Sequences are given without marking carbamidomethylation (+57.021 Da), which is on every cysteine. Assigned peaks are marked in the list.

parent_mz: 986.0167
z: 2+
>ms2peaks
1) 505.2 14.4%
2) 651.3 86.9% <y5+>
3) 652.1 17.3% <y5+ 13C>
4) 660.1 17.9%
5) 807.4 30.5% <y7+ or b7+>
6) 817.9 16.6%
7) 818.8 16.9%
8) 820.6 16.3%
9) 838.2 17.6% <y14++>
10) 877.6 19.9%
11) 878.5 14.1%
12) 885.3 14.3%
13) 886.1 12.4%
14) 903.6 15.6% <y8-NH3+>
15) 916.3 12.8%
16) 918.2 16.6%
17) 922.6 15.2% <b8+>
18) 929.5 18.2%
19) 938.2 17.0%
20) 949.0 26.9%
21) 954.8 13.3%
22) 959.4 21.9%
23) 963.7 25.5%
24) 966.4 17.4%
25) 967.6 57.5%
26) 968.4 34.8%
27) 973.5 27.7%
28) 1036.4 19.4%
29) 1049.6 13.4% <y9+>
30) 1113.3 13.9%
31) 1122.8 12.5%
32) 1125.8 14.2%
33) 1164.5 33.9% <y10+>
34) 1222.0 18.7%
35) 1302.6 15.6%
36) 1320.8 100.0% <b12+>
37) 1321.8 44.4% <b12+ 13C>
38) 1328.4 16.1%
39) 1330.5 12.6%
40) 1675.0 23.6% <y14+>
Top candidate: KPAHLFLDEIGVPYDEK, good
PTMs: none
Share of listed intensity explained: 42%
Source protein: Thiamine thiazole synthase, chloroplastic (THI1, A0A8T2R0D7)
Protein positions: 150-166
Species: Ceratopteris richardii
Neutral mass: 1970.019 Da
Residues whose order the peaks leave open: K1-A3, H4-L7, E9-V12, P13-K17

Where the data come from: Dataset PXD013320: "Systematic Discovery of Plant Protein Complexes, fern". The sample comes from Ceratopteris richardii. Conditions of this sample: run type: fraction series; material: frond extract; extract: native extract, size exclusion chromatography. The digestion used trypsin. Measured on Orbitrap Fusion. Fragment masses are of low resolution, good to about 0.5 m/z.